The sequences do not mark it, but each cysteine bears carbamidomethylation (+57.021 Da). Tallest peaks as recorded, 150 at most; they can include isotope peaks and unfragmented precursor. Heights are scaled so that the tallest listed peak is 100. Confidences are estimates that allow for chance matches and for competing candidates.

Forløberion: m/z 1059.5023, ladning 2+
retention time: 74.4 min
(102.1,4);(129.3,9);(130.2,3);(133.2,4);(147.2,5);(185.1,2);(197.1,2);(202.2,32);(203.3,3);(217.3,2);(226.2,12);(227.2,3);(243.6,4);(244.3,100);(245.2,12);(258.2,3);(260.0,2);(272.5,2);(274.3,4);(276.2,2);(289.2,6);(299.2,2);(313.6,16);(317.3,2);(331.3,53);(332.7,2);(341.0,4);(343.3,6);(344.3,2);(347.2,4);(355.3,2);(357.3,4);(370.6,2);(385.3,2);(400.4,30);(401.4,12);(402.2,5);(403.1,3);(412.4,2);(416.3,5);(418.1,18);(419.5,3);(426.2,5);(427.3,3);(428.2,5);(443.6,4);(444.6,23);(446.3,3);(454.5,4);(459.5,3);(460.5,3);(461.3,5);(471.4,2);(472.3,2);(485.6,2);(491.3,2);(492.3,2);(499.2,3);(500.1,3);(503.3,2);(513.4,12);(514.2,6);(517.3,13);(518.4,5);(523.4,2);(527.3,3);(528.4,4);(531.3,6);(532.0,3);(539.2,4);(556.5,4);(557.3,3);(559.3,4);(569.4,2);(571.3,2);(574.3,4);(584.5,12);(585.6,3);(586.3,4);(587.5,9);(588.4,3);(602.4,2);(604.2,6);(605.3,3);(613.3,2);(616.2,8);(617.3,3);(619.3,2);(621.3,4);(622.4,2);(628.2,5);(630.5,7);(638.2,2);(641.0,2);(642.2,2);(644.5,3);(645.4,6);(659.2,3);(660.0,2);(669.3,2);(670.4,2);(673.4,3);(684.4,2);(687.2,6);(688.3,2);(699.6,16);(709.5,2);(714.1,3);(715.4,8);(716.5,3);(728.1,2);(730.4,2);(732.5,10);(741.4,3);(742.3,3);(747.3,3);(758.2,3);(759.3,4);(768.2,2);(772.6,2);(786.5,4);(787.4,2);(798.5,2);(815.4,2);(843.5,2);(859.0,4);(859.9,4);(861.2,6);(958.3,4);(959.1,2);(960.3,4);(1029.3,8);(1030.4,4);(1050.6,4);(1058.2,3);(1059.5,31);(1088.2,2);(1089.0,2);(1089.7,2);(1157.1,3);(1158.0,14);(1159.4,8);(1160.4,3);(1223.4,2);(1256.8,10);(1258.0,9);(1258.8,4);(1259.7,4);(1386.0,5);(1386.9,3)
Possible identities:
#1 NSEICQEVQAVCDALGVPK via the M+1 peak (85%)
Molecular formula: C87H145N25O32S2 | Calculated monoisotopic mass: 2115.9929 Da | Intensity explained: 45% | Backbone bonds with an ion: 14 of 18 | Taxon: Mus musculus | Residues the ladder does not order: N1-S2, V8-Q9, A10-C12
Fragment ions: 244.3: y2, 331.3: b3, 202.2: b2, 400.4: y4, 444.6: b4, 699.6: y7, 513.4: y5, 226.2: y2-H2O, 584.5: y6, 401.4: y4 13C, 732.5: b6, 1256.8: y12, 587.5: b5-NH3, 129.3: y1-H2O, 1029.3: y10, 715.4: b6-NH3, 343.3: y3, 604.2: b5, 416.3: a4, 147.2: y1, 1030.4: y10 13C, 586.3: b5-H2O, 588.4: b5-NH3 13C, 716.5: b6-NH3 13C, 585.6: y6 13C, 843.5: b7-H2O

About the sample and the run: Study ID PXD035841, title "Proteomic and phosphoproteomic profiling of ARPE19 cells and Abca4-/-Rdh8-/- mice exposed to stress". The study covers Homo sapiens and Mus musculus. Recorded for this sample: genotype: Abca4-/-Rdh8-/- double knockout; material: retina. Digested with trypsin. Fragmentation by HCD; spectra measured on Orbitrap Fusion Lumos. Fragment m/z values are accurate only to about 0.5.